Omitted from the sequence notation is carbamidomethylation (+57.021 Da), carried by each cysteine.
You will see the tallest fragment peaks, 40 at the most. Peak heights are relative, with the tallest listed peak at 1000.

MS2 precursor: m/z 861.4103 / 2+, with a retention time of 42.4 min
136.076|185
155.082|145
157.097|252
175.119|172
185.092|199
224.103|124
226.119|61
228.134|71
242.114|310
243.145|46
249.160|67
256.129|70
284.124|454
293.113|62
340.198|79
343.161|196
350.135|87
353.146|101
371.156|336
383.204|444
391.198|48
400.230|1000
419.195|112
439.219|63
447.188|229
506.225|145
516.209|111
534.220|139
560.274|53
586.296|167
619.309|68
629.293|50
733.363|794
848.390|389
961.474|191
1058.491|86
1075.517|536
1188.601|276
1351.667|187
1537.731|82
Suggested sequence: SPGEYINIDFGEPGAR (confidence 0.99)
Modifications: none
Theoretical neutral mass: 1720.8057 Da
Error: +0.2 ppm
Matched intensity: 94%
Measured neutral mass: 1720.806 Da
Residues the ladder does not order: S1-P2, G11-E12, P13-A15
Annotation: Imm-Y (136.076) | internal-PG (155.082) | a2 (157.097) | y1 (175.119) | b2 (185.092) | b3-H2O (224.103) | internal-PGA (226.119) | internal-IN (228.134) | b3 (242.114) | internal-PGE (284.124) | internal-EY (293.113) | a4 (343.161) | internal-GEY (350.135) | b4-H2O (353.146) | b4 (371.156) | y4-NH3 (383.204) | internal-YIN (391.198) | y4 (400.230) | internal-PGEY (447.188) | a5 (506.225) | b5-H2O (516.209) | b5 (534.220) | internal-PGEYI (560.274) | y6 (586.296) | b6-H2O (629.293) | y7 (733.363) | y8 (848.390) | y9 (961.474) | y10-NH3 (1058.491) | y10 (1075.517) | y11 (1188.601) | y12 (1351.667) | y14 (1537.731)

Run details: Experimental condition: run type: standard. Peptide fragmentation: HCD. Source: synthetic peptides.